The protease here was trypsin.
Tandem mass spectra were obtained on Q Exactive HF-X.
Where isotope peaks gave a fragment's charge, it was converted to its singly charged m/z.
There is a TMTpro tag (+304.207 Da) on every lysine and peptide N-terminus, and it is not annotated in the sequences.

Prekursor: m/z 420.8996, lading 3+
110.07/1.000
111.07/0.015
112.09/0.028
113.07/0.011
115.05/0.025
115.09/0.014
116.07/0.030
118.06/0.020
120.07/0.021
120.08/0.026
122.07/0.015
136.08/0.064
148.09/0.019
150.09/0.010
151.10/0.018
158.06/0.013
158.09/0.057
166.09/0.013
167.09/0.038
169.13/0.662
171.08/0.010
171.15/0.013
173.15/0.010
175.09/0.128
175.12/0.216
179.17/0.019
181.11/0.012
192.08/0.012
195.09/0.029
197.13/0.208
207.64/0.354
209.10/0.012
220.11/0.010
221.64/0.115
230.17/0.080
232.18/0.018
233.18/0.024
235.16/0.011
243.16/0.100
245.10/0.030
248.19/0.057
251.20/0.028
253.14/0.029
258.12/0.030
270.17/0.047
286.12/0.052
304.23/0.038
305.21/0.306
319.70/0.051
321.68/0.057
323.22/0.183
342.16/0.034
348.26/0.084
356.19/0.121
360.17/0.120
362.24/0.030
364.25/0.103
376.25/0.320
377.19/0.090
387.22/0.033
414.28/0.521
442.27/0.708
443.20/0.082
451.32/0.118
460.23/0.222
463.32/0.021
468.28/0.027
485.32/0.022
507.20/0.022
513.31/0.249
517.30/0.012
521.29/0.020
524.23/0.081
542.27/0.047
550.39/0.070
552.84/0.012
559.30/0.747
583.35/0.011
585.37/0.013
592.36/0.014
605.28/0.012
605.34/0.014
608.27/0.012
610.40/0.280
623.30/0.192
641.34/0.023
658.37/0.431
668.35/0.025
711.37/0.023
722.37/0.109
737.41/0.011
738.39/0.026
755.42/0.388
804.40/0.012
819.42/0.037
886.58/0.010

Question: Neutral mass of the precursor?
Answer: Applying (m/z − 1.00728) × 3 yields 1259.677 Da.

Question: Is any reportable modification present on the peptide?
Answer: Yes, this peptide carries oxidation on M5 and oxidation on W6.

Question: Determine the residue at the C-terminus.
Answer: Arginine, written R.

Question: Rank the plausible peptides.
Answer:
1) HPVVM[+15.9949]W[+15.9949]R (confidence 90%)

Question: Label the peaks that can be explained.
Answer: {"y1 +R": 175.12, "y2 +W[+15.9949]": 377.19, "y3 +M[+15.9949]": 524.23, "y4 +V": 623.30, "y5 +V": 722.37, "y6 +P": 819.42, "b1 +H": 442.27, "b1^2+": 221.64, "b2^2+ +P": 270.17, "b3^2+ +V": 319.70, "y1-17": 158.09, "y2-17": 360.17, "y3-64": 460.23, "y3-17": 507.20, "y4-64": 559.30, "y4-18": 605.28, "y5-64": 658.37, "y6-64": 755.42, "a1": 414.28, "a3": 610.40, "immonium H": 110.07, "immonium R-17": 112.09, "tag ion": 305.21}

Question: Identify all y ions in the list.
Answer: y1, y2, y3, y4, y5 and y6.

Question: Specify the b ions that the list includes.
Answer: b1, b2 and b3.

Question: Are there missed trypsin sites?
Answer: Zero missed sites.

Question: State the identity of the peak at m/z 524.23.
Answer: You are looking at y3 at m/z 524.23, which corresponds to the last 3 residues (MWR), charge 1+.